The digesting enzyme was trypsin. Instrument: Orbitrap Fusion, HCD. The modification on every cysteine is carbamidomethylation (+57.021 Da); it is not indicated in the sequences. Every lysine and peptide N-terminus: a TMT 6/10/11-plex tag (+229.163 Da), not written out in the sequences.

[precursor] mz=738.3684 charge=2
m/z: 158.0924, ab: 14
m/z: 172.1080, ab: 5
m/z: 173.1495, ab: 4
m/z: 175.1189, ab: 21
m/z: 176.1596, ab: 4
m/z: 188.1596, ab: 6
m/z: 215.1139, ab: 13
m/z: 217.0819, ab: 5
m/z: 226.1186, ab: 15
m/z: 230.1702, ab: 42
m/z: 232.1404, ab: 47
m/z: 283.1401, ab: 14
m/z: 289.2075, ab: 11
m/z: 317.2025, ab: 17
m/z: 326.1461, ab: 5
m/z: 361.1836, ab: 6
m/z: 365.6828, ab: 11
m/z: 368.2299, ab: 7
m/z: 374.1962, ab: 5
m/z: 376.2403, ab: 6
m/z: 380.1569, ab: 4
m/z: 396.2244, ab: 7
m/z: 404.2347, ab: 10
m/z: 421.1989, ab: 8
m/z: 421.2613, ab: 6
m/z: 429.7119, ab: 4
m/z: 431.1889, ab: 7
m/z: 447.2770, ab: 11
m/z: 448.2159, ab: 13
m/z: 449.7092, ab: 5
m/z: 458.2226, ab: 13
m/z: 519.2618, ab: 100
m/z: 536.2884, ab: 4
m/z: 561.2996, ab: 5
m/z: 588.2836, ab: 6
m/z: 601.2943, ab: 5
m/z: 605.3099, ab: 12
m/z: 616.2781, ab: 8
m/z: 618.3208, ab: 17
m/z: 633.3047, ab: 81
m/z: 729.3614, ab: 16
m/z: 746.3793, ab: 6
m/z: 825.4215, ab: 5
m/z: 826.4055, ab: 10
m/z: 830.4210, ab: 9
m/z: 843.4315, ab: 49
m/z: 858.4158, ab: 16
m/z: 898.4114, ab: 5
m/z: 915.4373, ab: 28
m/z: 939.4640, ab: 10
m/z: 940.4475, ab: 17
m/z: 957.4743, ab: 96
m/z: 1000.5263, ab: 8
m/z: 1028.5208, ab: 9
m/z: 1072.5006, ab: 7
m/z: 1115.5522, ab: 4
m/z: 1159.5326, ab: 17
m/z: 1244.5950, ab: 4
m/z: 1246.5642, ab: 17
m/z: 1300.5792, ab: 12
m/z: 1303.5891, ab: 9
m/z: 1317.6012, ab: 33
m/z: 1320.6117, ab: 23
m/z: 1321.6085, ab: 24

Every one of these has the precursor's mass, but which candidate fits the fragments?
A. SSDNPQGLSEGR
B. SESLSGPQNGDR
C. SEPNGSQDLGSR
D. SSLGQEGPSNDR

Candidate A: SSDNPQGLSEGR. Match counts for b and y ions: 20 for A, 3 for B, 3 for C and 6 for D.

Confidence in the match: 0.99
Explained peaks:
- 158.09: y1-NH3
- 175.12: y1
- 215.11: y2-NH3
- 217.08: int. SE
- 226.12: int. PQ
- 230.17: intact tag
- 232.14: y2
- 283.14: int. PQG
- 289.21: a1
- 317.20: b1
- 361.18: y3
- 376.24: a2
- 396.22: int. PQGL
- 404.23: b2
- 431.19: y4-NH3
- 448.22: y4
- 519.26: b3
- 561.30: y5
- 601.29: y6-NH3
- 605.31: a4
- 616.28: b4-NH3
- 618.32: y6
- 633.30: b4
- 729.36: precursor-H2O++
- 746.38: y7
- 825.42: y8-H2O
- 826.41: y8-NH3
- 830.42: a6
- 843.43: y8
- 858.42: b6
- 898.41: b7-NH3
- 915.44: b7
- 939.46: y9-H2O
- 940.45: y9-NH3
- 957.47: y9
- 1000.53: a8
- 1028.52: b8
- 1072.50: y10
- 1115.55: b9
- 1159.53: y11
- 1244.60: b10